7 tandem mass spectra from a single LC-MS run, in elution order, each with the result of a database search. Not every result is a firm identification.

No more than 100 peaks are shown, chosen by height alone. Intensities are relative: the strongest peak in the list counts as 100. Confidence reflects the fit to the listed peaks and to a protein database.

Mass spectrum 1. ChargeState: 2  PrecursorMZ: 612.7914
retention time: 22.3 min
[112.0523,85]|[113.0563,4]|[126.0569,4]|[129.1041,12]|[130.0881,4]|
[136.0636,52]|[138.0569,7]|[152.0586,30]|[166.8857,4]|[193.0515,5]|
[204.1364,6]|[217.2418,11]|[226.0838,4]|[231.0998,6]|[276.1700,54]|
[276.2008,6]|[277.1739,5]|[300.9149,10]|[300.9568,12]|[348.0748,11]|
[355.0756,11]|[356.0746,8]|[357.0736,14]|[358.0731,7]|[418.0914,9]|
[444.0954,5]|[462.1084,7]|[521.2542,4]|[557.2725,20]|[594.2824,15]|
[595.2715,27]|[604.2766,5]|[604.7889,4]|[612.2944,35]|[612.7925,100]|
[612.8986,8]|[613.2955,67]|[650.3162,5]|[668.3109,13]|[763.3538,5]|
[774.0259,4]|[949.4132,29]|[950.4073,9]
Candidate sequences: none found
Observed mass: 1223.568 Da

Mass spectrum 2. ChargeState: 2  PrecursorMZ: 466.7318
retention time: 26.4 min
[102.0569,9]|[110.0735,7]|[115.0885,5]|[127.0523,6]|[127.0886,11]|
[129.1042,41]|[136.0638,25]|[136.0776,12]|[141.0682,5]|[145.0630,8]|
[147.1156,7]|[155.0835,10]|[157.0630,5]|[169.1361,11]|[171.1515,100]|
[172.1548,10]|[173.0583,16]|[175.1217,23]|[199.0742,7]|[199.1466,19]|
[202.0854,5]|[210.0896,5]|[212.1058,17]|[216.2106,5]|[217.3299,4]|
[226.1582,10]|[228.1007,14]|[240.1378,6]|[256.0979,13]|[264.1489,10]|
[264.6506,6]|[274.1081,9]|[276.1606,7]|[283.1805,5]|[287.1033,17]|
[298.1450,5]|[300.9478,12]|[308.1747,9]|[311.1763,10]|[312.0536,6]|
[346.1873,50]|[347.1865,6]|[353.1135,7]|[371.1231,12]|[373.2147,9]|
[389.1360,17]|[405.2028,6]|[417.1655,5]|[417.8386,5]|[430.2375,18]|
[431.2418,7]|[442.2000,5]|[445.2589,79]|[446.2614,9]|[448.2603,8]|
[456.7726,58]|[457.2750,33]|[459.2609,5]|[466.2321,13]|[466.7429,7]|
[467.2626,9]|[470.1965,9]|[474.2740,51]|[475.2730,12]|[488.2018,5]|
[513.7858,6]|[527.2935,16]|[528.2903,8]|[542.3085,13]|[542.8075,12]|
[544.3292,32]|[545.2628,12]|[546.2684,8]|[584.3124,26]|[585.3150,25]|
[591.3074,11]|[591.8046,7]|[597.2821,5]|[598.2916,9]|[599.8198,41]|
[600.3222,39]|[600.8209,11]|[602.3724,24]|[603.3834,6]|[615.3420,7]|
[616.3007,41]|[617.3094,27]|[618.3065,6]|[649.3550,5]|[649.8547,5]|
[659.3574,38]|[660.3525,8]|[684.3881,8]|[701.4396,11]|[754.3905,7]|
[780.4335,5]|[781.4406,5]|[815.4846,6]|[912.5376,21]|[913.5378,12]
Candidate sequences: none found
Observed mass: 931.449 Da

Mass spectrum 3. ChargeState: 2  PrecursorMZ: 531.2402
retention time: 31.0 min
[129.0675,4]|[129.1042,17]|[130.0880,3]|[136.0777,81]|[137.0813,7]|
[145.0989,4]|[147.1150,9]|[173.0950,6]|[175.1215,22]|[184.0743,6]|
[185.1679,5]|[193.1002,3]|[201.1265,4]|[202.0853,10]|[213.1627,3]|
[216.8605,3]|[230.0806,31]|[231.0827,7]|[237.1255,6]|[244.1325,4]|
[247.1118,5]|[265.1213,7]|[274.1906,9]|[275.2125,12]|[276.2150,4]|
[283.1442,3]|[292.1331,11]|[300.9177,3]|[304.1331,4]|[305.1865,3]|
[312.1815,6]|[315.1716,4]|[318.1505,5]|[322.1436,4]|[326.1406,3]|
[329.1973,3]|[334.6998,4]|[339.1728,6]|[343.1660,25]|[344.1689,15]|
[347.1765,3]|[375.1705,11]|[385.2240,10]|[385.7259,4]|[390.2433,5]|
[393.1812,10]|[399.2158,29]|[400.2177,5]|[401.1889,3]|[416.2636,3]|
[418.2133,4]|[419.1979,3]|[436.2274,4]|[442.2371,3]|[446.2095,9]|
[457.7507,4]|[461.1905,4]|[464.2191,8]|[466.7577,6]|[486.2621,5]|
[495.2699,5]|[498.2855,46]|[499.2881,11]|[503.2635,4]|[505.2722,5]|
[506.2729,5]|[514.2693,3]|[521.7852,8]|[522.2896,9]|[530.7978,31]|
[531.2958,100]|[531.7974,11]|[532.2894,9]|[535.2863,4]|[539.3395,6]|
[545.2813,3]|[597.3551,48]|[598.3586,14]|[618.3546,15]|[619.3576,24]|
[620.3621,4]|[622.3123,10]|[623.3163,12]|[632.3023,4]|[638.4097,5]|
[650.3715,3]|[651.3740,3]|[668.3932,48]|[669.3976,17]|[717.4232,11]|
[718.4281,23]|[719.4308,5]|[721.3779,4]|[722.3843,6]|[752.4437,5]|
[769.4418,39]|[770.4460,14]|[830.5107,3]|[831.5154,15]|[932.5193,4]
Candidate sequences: no peptide assigned
Observed mass: 1060.466 Da

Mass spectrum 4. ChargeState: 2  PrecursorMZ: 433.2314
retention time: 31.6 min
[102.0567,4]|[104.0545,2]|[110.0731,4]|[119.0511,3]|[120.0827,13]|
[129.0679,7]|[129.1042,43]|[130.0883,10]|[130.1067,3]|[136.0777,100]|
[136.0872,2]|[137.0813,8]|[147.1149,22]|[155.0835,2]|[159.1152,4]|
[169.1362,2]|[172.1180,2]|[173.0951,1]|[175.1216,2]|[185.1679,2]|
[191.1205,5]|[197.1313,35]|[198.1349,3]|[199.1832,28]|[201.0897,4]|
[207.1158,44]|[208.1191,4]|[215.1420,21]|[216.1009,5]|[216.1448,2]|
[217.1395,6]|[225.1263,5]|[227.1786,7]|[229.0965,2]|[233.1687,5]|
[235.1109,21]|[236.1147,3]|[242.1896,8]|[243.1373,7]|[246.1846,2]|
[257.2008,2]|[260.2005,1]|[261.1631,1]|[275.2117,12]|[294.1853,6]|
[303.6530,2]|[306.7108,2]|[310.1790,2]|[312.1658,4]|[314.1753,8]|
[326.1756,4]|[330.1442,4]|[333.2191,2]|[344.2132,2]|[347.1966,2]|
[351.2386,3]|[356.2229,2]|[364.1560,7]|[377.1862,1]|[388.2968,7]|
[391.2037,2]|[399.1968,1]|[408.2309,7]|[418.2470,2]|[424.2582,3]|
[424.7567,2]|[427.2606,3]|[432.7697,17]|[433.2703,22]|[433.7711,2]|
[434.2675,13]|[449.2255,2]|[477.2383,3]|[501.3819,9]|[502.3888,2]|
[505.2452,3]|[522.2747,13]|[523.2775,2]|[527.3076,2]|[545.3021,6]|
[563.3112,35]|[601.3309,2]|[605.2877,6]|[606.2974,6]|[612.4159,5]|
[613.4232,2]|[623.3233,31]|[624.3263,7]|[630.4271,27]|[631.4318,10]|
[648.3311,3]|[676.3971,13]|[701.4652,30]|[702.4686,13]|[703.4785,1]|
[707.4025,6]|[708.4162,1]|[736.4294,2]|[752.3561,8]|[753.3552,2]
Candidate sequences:
#1 EITNNFK (fairly confident)
Mods: none; Observed mass: 864.448 Da
Assigned peaks: 129.1042 = y1-H2O | 623.3233 = y5 | 147.1149 = y1 | 215.1420 = a2 | 522.2747 = y4 | 120.0827 = F immonium | 130.0883 = y1-NH3 | 408.2309 = y3 | 624.3263 = y5 isotope | 243.1373 = b2 | 294.1853 = y2 | 606.2974 = y5-NH3 | 225.1263 = b2-H2O | 102.0567 = a1 | 326.1756 = b3-H2O | 312.1658 = y5^2 | 330.1442 = int. TNN | 505.2452 = y4-NH3 | 130.1067 = y1-H2O isotope | 523.2775 = y4 isotope | 391.2037 = y3-NH3 | 303.6530 = y5-NH3^2 | 216.1448 = a2 isotope
Further peaks fit a co-eluting peptide: YAELLKK, 2+, precursor 432.77. Ions: 235.1109 = b2 | 275.2117 = y2 | 364.1560 = b3 | 388.2968 = y3 | 477.2383 = b4 | 501.3819 = y4 | 630.4271 = y5 | 701.4652 = y6

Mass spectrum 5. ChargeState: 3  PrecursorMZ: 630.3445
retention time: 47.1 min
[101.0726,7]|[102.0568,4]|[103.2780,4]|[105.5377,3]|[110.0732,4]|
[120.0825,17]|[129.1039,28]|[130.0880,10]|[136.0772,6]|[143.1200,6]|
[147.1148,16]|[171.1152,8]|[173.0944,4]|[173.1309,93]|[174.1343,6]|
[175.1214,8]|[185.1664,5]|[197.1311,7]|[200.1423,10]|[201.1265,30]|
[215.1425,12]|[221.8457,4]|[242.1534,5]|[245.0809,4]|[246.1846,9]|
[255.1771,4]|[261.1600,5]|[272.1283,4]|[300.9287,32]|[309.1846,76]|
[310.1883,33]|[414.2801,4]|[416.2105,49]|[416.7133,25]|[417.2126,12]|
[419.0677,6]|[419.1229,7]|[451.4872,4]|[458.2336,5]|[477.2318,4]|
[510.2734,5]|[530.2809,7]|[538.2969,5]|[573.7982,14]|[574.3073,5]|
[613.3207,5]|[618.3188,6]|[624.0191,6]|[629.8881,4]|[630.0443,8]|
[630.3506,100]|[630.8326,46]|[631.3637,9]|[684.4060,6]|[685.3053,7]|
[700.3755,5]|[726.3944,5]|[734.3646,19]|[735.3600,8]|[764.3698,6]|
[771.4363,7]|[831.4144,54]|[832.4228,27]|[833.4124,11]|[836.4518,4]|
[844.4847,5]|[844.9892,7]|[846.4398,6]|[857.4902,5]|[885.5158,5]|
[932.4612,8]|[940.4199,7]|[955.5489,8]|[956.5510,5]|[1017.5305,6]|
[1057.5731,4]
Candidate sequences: no confident match
Observed mass: 1888.012 Da

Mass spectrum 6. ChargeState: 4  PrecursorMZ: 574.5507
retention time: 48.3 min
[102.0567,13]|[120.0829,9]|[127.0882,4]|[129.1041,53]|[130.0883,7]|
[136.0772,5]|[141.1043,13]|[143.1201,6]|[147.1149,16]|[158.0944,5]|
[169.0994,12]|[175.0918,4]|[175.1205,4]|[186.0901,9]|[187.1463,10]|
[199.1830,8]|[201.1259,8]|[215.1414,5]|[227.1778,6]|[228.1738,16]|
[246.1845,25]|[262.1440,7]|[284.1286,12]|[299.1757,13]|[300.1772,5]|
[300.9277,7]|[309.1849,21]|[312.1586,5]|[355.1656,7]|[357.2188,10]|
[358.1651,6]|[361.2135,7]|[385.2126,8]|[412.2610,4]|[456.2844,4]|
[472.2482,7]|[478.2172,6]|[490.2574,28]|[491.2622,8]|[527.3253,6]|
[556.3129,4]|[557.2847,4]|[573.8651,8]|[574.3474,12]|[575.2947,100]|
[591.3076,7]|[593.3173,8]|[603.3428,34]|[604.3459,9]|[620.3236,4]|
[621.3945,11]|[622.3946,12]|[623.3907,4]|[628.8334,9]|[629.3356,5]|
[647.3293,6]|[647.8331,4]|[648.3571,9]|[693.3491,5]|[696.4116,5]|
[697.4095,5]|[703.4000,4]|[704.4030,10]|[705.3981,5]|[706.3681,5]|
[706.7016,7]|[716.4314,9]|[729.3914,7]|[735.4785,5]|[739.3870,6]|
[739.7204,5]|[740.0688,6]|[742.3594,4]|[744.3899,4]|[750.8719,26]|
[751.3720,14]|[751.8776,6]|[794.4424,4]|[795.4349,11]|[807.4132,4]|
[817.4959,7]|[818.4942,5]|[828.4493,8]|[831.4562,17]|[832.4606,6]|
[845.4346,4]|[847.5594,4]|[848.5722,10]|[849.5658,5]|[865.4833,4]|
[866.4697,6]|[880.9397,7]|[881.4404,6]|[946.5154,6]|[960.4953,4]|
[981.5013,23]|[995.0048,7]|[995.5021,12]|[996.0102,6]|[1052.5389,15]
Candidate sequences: no confident match
Observed mass: 2294.174 Da

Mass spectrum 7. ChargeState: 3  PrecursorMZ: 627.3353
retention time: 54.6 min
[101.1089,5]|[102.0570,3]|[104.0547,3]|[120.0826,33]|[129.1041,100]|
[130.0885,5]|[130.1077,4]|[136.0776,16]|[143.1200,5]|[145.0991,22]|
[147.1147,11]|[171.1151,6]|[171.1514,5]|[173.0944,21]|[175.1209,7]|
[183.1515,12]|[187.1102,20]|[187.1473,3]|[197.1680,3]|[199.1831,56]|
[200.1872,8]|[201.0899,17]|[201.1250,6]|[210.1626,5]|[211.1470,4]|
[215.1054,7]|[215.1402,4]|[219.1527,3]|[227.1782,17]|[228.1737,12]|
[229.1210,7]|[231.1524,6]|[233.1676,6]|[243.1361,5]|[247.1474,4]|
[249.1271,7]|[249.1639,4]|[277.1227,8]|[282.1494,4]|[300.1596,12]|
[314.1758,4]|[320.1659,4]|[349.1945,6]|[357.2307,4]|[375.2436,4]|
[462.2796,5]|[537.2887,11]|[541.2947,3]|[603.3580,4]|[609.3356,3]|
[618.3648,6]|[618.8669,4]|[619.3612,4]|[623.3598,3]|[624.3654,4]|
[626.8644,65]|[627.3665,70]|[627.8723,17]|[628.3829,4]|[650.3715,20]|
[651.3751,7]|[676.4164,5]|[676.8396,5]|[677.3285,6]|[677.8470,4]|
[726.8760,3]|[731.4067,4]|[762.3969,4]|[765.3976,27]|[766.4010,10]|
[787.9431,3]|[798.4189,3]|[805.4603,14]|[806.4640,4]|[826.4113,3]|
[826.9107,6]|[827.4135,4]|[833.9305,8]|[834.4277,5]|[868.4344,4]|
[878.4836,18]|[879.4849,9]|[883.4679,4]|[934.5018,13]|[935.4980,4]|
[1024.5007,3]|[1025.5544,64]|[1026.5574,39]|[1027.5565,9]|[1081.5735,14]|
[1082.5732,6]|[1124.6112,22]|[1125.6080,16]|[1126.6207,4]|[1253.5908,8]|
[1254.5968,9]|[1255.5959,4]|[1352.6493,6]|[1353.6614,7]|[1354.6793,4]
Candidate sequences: unknown
Observed mass: 1878.984 Da

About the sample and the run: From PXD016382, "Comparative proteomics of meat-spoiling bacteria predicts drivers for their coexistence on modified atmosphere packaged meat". Sample conditions: material: bacterial cells; medium: meat simulation medium; time: exponential growth phase. Proteins were cut into peptides with trypsin. Fragmentation by HCD; spectra measured on Q Exactive HF-X.